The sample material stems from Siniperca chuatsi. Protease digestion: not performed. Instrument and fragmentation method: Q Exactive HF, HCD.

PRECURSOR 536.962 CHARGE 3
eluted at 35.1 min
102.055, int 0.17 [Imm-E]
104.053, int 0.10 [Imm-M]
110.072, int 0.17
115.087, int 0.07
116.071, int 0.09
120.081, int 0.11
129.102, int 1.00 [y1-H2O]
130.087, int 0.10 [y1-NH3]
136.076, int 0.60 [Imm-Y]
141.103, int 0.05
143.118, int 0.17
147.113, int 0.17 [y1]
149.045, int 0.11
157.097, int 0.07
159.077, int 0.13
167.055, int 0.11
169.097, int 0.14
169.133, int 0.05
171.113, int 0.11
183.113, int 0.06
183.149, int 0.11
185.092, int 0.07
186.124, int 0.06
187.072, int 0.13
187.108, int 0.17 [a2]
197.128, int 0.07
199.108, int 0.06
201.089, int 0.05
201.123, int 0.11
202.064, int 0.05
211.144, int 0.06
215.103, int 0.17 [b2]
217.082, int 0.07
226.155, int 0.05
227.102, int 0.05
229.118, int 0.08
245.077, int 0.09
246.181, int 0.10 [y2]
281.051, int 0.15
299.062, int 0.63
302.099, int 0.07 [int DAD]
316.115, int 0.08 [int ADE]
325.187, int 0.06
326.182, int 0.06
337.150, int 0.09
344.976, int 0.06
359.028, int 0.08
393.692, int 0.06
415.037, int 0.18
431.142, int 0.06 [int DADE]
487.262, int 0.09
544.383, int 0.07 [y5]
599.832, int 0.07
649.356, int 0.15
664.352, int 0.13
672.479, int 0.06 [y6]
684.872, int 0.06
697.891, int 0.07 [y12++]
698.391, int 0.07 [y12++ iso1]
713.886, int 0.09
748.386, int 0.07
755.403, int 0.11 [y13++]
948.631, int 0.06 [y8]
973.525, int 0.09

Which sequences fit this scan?
VDADEMYLKGKLVK (very strong)

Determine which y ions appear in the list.
y1, y2, y5, y6, y8, y12 and y13.